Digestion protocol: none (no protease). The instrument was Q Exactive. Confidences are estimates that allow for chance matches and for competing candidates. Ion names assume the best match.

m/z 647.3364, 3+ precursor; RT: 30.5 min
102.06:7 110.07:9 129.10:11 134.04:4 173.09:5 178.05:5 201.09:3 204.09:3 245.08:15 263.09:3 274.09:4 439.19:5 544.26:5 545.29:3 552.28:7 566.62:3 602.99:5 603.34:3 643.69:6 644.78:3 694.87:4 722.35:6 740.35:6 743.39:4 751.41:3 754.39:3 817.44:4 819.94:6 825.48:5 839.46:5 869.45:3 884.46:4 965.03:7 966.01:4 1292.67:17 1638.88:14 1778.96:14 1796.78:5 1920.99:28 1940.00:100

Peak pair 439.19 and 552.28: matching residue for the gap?
Spacing 113.09 -> leucine or isoleucine (L/I), residue mass 113.08.

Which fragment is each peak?
134.04 (y1); 263.09 (y2); 544.26 (y5); 743.39 (y7); 694.87 (y13²⁺); 751.41 (y14²⁺); 1638.88 (y15); 819.94 (y15²⁺); 884.46 (y16²⁺); 173.09 (b2); 439.19 (b4); 552.28 (b5); 740.35 (b7); 839.46 (b16²⁺); 245.08 (y2-H2O); 722.35 (b7-H2O); 1940.00 (p); 102.06 (E immonium); 110.07 (H immonium)

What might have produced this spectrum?
ATEHLSTLSEKAKPALED (prob. 99%)

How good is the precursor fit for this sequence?
That is an error of -1.3 ppm, since the calculated m/z is 647.3372.

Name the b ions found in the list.
b2, b4, b5, b7 and b16.

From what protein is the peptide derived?
Apolipoprotein A-I (APOA1, P02647), residues 220 to 237.